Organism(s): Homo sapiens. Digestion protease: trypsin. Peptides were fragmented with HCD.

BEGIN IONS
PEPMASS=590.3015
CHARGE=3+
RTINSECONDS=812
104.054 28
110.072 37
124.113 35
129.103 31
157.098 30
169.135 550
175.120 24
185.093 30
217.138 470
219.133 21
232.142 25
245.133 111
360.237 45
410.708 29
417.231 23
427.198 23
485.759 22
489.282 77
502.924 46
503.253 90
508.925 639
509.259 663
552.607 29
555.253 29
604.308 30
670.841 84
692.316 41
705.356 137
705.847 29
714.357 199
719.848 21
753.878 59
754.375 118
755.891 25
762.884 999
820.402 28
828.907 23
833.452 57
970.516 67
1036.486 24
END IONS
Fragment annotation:
- 762.88: y13++
- 509.26: y13+++ iso1
- 508.93: y13+++
- 217.14: a2
- 714.36: y12++
- 705.36: y6
- 754.38: y13-NH3++
- 245.13: b2
- 670.84: y11++
- 489.28: y4
- 970.52: y8
- 753.88: y13-H2O++
- 833.45: y7
- 360.24: y3
- 692.32: internal PSNQQH
- 110.07: H immonium
- 185.09: internal PS
- 157.10: internal PS-CO
- 604.31: y5
- 705.85: y12-NH3++
- 555.25: internal PSNQQ
- 552.61: y14+++
- 104.05: M immonium
- 232.14: y2
- 175.12: y1
- 427.20: internal PSNQ
- 417.23: y7++
- 485.76: y8++
Best match: LMPSNQQHKTDEKGR
Match confidence: almost certain, 99%
Also possible: none found
PTMs: none
Calculated monoisotopic mass: 1767.8686 Da
Explained intensity: 82%
Cleavages seen: 12 of 14
Taxon: Homo sapiens
Observed mass: 1767.883 Da